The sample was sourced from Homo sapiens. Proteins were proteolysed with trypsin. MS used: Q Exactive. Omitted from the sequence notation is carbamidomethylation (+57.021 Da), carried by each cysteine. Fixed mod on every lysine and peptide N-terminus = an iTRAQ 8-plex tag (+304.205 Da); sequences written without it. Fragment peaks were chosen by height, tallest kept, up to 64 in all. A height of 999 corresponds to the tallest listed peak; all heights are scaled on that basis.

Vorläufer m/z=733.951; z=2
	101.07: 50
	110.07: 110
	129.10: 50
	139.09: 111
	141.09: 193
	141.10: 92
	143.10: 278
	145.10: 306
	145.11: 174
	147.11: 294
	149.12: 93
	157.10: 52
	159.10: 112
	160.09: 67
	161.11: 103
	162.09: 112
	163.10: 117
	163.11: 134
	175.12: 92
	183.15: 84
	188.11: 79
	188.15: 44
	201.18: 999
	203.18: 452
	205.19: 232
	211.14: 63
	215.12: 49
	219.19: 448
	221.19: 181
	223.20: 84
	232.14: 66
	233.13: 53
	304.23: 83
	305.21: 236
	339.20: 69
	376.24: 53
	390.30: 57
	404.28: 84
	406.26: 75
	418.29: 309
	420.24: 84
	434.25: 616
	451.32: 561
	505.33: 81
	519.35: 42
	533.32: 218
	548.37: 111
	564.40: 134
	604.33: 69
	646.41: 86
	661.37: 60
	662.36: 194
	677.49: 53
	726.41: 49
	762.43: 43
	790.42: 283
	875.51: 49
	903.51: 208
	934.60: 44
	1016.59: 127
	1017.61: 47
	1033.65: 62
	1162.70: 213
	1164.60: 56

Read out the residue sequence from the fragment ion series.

From precursor m/z 733.951 and charge 2+, the neutral mass comes to 1465.887 Da.

For the y series, read from the C-terminus and start from water plus a proton (19.018):
y1 451.32: +432.30 = K(+304.21)
y2 564.40: +113.08 = L/I
y3 677.49: +113.09 = L/I
y(n) 1033.65: +356.16 = an unassigned stretch
Interval from the last y ion to the full peptide (MH+): 433.24 = E with the terminal +304.21

b ions, from the N-terminus, starting at a proton (1.007):
b1 434.25: +433.24 = E with the terminal +304.21
b2 533.32: +99.07 = V
b3 662.36: +129.04 = E
b4 790.42: +128.06 = Q
b5 903.51: +113.09 = L/I
b6 1016.59: +113.08 = L/I
MH+ - H2O - last b ion: 432.29 = K(+304.21)

Peptide match EVEQLIK; calc. mass 1465.897 Da. The ladders do not distinguish L from I.

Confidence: 99%
Annotation:
101.07 → immonium Q
406.26 → a1
434.25 → b1
451.32 → y1
505.33 → a2
533.32 → b2
564.40 → y2
662.36 → b3
677.49 → y3
790.42 → b4
875.51 → a5
903.51 → b5
1016.59 → b6
1033.65 → y6